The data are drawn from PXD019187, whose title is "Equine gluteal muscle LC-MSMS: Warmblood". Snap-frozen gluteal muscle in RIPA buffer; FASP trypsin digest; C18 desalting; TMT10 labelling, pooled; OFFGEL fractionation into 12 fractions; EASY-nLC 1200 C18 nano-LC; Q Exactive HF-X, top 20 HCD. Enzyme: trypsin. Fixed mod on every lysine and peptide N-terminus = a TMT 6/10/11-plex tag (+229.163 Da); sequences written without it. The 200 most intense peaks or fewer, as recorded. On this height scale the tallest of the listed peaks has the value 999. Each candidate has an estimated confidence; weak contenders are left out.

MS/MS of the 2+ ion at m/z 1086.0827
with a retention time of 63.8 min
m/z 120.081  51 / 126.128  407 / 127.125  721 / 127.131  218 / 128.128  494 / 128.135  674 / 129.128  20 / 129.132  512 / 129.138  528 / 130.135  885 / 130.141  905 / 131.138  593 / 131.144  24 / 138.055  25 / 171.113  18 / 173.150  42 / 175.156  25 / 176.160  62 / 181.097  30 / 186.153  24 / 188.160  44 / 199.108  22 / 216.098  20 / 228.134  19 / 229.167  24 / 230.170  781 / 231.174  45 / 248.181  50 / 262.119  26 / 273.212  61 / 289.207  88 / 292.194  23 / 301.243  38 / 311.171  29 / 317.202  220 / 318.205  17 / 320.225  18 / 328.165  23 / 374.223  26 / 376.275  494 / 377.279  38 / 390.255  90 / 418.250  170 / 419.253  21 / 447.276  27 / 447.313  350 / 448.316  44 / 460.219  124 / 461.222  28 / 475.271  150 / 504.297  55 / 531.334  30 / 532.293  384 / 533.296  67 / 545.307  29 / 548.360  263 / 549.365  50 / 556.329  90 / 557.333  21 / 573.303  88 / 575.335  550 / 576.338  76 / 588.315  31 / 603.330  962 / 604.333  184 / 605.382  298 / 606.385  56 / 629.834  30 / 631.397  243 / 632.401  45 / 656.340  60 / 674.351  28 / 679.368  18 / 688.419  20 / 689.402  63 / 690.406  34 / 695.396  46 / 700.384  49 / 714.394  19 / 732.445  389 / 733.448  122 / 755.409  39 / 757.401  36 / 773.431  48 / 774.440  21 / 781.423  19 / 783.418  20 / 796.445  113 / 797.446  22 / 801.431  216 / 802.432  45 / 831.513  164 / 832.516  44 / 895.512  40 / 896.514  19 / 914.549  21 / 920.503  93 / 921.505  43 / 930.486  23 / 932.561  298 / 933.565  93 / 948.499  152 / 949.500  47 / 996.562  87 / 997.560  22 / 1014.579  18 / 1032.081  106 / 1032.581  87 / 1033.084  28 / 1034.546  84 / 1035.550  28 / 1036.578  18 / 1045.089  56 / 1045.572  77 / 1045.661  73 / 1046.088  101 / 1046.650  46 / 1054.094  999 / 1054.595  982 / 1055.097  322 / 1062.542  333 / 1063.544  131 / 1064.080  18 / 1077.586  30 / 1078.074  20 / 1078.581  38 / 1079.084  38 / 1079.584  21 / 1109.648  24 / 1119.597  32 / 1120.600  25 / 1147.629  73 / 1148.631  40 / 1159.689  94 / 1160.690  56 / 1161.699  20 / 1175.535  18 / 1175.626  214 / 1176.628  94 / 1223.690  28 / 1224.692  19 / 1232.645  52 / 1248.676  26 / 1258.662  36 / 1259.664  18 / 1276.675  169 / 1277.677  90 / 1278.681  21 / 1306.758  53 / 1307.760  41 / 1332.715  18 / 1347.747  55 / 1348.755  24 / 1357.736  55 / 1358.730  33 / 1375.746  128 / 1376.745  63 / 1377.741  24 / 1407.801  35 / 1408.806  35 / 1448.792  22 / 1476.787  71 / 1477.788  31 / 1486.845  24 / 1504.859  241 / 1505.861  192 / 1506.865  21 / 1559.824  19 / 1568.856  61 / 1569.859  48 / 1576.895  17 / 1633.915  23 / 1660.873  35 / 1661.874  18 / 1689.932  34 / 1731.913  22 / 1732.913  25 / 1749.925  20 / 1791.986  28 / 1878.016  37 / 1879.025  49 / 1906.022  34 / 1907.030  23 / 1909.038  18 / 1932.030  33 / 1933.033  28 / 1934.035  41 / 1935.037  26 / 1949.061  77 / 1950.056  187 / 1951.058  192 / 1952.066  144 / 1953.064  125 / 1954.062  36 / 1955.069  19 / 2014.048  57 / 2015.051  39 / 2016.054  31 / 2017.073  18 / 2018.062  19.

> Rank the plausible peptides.
STGGAPTFNITVTM(+15.99)TAK [confident, 99%]

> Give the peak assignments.
immonium F 120.081 | tag reporter 126.128 | tag reporter 127.125 | tag reporter 127.131 | tag reporter 128.128 | tag reporter 128.135 | tag reporter 129.128 | tag reporter 129.132 | tag reporter 129.138 | tag reporter 130.135 | tag reporter 130.141 | tag reporter 131.138 | tag reporter 131.144 | internal PT-28 171.113 | internal PT-18 181.097 | internal PT 199.108 | internal TGG 216.098 | internal NI 228.134 | tag ion 230.170 | tag ion isotope 231.174 | internal FN 262.119 | a1 289.207 | b1 317.202 | b1 isotope 318.205 | y1 376.275 | y1 isotope 377.279 | a2 390.255 | b2 418.250 | b2 isotope 419.253 | a3 447.276 | y2 447.313 | y2 isotope 448.316 | internal PTFN 460.219 | internal PTFN isotope 461.222 | b3 475.271 | a4 504.297 | y3-17 531.334 | b4 532.293 | b4 isotope 533.296 | y3 548.360 | y3 isotope 549.365 | internal PTFNI 573.303 | a5 575.335 | a5 isotope 576.338 | b5 603.330 | b5 isotope 604.333 | y4-64 631.397 | y4-64 isotope 632.401 | internal PTFNIT 674.351 | y4 695.396 | b6 700.384 | y5-64 732.445 | y5-64 isotope 733.448 | a7 773.431 | a7 isotope 774.440 | b7-18 783.418 | y5 796.445 | y5 isotope 797.446 | b7 801.431 | b7 isotope 802.432 | y6-64 831.513 | y6-64 isotope 832.516 | y6 895.512 | y6 isotope 896.514 | a8 920.503 | a8 isotope 921.505 | b8-18 930.486 | y7-64 932.561 | y7-64 isotope 933.565 | b8 948.499 | b8 isotope 949.500 | y7 996.562 | y7 isotope 997.560 | a9 1034.546 | a9 isotope 1035.550 | p-64^2+ 1054.094 | p-64^2+ isotope 1054.595 | p-64^2+ 2nd isotope 1055.097 | b9 1062.542 | b9 isotope 1063.544 | p-17^2+ 1077.586 | p-17^2+ isotope 1078.074 | p-17^2+ 2nd isotope 1078.581 | p-17^2+ 3rd isotope 1079.084 | y8 1109.648 | a10 1147.629 | a10 isotope 1148.631 | y9-64 1159.689 | y9-64 isotope 1160.690 | y9-64 2nd isotope 1161.699 | b10 1175.626 | b10 isotope 1176.628 | y9 1223.690 | y9 isotope 1224.692 | a11 1248.676 | b11-18 1258.662 | b11-18 isotope 1259.664 | b11 1276.675 | b11 isotope 1277.677 | b11 2nd isotope 1278.681 | y10-64 1306.758 | y10-64 isotope 1307.760 | a12 1347.747 | a12 isotope 1348.755 | b12-18 1357.736 | b12-18 isotope 1358.730 | b12 1375.746 | b12 isotope 1376.745 | b12 2nd isotope 1377.741 | y11-64 1407.801 | y11-64 isotope 1408.806 | a13 1448.792 | b13 1476.787 | b13 isotope 1477.788 | y12-64 1504.859 | y12-64 isotope 1505.861 | y12-64 2nd isotope 1506.865 | b14-64 1559.824 | y12 1568.856 | y12 isotope 1569.859 | b15-64 1660.873 | b15-64 isotope 1661.874 | y15-64 1689.932 | b16-64 1731.913 | b16-64 isotope 1732.913

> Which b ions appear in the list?
b1, b2, b3, b4, b5, b6, b7, b8, b9, b10, b11, b12 and b13.

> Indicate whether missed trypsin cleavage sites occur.
No missed sites.